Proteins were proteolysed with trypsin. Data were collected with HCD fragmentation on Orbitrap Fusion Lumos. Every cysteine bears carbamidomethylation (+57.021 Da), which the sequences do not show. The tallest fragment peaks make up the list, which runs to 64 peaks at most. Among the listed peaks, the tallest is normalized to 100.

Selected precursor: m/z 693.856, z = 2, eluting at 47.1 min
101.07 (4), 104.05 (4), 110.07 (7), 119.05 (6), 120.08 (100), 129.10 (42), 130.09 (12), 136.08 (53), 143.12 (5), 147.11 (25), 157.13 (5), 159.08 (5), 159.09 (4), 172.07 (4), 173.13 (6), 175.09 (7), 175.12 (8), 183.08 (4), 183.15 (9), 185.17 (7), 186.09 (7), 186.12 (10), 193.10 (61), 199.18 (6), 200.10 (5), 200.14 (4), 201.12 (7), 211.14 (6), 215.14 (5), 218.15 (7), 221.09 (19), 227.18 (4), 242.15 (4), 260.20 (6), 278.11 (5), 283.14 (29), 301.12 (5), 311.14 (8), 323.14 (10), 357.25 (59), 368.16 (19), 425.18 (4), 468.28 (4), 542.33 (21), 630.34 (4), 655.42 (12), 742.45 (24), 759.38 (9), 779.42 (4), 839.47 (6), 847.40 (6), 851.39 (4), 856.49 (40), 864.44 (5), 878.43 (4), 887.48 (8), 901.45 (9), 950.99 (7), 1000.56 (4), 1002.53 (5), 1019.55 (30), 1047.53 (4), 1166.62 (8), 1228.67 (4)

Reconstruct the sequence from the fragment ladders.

In neutral form, the 2+ precursor at m/z 693.856 has a mass of 1385.697 Da.

In the y series, reading runs from the C-terminus and begins at water plus a proton (19.018):
y1 147.11: +128.09 = K
y2 260.20: +113.09 = L/I
y3 357.25: +97.05 = P
y5 542.33: +185.08 = a gap (could be A + N, or G + Q, in either order)
y6 655.42: +113.09 = L/I
y7 742.45: +87.03 = S
y8 856.49: +114.04 = N
y9 1019.55: +163.06 = Y
y10 1166.62: +147.07 = F
Remainder from the last y ion to MH+: 220.08 = a gap (could be G + Y, in either order)

Stepping through the b ions from the N-terminus, beginning from a proton (1.007):
b2 221.09: +220.08 = a gap (could be G + Y, in either order)
b3 368.16: +147.07 = F

Result: <gap 220.08>FYNSL<gap 185.08>PLK, incomplete where a mass is shown. Any L could be I.

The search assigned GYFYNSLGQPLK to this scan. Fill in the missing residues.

GY weighs 220.085, for the gap of 220.08.
GQ weighs 185.080, for the gap of 185.08.
The whole peptide comes to 1385.698 Da, against 1385.697 measured.

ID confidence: very high, 99%
Annotation:
  147.11 y1
  260.20 y2
  357.25 y3
  542.33 y5
  655.42 y6
  742.45 y7
  856.49 y8
  1019.55 y9
  1166.62 y10
  221.09 b2
  368.16 b3
  129.10 y1-H2O
  130.09 y1-NH3
  468.28 y4-NH3
  839.47 y8-NH3
  1002.53 y9-NH3
  193.10 a2
  173.13 int. SL-CO
  183.15 int. PL-CO
  186.09 int. GQ
  201.12 int. SL
  211.14 int. PL
  278.11 int. YN
  283.14 int. YF-CO
  311.14 int. YF
  425.18 int. FYN
  101.07 Imm-Q
  120.08 Imm-F
  136.08 Imm-Y